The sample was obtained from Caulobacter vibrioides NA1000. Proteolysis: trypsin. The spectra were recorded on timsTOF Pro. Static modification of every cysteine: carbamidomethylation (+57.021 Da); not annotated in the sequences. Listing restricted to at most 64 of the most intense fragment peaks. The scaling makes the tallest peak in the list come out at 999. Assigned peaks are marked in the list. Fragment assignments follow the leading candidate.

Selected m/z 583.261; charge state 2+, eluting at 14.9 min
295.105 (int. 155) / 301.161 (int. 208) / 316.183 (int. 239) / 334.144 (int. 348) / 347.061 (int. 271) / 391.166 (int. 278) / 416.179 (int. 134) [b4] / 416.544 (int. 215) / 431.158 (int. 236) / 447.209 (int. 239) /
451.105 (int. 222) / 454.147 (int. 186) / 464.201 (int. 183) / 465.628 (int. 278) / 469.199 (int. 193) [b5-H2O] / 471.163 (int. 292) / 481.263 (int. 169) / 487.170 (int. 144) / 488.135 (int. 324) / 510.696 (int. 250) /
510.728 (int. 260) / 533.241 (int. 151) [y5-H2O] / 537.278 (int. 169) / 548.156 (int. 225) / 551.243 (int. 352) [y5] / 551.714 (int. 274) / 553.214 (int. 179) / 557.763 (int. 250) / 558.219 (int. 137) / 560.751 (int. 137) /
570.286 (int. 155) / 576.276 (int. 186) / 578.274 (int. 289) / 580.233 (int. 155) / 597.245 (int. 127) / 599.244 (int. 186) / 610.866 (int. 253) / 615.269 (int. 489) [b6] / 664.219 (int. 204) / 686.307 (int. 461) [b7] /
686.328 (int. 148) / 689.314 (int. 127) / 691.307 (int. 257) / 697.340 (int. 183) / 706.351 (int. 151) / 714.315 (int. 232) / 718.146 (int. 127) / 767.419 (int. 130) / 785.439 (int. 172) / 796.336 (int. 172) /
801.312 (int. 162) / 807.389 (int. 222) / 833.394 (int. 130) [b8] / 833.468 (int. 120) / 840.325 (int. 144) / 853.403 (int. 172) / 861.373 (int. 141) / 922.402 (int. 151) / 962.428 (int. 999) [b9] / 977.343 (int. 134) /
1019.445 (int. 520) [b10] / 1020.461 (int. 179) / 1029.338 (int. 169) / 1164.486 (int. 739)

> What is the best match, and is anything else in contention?
KGDDAQAFEGQ, probability 98%

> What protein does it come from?
Copper resistance protein B (CCNA_01016, A0A0H3C699), residues 124 to 134.

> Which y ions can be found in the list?
y5.